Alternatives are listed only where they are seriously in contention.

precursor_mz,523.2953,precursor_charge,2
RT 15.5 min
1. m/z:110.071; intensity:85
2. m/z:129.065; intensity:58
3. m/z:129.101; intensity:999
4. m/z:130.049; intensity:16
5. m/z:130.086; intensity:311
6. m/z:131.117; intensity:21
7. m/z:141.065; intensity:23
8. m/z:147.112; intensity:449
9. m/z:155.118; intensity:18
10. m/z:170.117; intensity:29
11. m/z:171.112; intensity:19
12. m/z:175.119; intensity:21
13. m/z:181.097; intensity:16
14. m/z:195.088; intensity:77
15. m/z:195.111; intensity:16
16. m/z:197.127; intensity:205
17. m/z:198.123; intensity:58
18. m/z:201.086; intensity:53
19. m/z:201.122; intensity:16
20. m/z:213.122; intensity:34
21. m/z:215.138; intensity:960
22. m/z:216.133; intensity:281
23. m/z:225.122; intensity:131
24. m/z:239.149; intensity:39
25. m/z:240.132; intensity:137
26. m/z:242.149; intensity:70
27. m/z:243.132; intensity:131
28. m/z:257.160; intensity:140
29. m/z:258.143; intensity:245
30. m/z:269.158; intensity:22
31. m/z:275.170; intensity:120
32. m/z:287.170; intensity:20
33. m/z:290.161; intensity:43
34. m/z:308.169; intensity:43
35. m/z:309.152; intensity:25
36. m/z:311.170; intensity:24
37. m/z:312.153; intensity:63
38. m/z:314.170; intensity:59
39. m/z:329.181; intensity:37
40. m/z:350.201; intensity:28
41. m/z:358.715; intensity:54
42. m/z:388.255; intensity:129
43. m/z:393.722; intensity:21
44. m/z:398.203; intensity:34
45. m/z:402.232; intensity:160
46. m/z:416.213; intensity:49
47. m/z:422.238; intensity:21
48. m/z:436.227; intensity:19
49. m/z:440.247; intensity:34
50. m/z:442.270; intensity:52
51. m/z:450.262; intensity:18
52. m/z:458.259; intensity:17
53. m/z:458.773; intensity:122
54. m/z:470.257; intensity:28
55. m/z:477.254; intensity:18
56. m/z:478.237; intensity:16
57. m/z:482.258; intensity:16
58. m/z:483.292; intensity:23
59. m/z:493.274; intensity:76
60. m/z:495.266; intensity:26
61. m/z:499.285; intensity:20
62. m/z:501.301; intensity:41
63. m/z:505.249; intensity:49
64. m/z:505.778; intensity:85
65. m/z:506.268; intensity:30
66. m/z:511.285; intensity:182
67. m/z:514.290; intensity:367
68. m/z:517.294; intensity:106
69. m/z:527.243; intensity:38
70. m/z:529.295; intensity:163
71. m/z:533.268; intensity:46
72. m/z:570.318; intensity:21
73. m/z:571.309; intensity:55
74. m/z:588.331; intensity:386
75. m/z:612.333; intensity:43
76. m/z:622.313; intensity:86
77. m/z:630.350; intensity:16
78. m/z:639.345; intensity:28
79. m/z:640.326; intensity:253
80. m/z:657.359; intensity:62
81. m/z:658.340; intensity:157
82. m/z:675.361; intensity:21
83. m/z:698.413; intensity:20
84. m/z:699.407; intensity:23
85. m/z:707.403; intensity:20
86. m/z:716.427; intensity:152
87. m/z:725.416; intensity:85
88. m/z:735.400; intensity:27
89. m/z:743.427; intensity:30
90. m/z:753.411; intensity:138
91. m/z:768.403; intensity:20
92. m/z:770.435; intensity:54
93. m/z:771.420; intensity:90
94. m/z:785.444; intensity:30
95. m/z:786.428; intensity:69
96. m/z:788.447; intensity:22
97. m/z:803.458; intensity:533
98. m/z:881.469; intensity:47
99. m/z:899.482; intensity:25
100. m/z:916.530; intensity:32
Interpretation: ELSKAEIQK
Assignment confidence: secure, 99%
Other candidates: none in contention
Modifications: none; Formula: C45H80N12O16; Share of listed intensity explained: 79%; Backbone bonds with an ion: 8 of 8; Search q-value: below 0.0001; Precursor neutral mass: 1044.576 Da
Identified fragments:
y1	147.112
y2	275.170
y3	388.255
y4	517.294
y5	588.331
y6	716.427
y6++	358.715
y7	803.458
y7++	402.232
y8++	458.773
b2	243.132
b4	458.259
b5	529.295
b6	658.340
b7	771.420
b8	899.482
y1-H2O	129.101
y1-NH3	130.086
y2-H2O	257.160
y2-NH3	258.143
y4-H2O	499.285
y5-H2O	570.318
y5-NH3	571.309
y6-H2O	698.413
y6-NH3++	350.201
y7-H2O	785.444
y7-NH3	786.428
y7-NH3++	393.722
y8-NH3++	450.262
b2-H2O	225.122
b3-H2O	312.153
b4-H2O	440.247
b5-H2O	511.285
b6-H2O	640.326
b7-H2O	753.411
b8-H2O	881.469
a2	215.138
a5	501.301
a7	743.427
precursor-H2O++	514.290
int. SK-H2O	198.123
int. AE	201.086
int. LS	201.122
int. SK	216.133
int. IQ	242.149
int. SKA-H2O	269.158
int. SKA	287.170
int. KAE-H2O	311.170
int. AEI	314.170
int. KAE	329.181
int. SKAE	416.213

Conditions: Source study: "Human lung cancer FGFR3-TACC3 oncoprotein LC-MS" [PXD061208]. The sample was prepared from Homo sapiens. Conditions of this sample: strain: A549; material: cell lysate immunoprecipitate; extract: anti-FLAG immunoprecipitation. Cleaved with trypsin. Mass spectrometer: Orbitrap Exploris 480. Fragmentation method: HCD.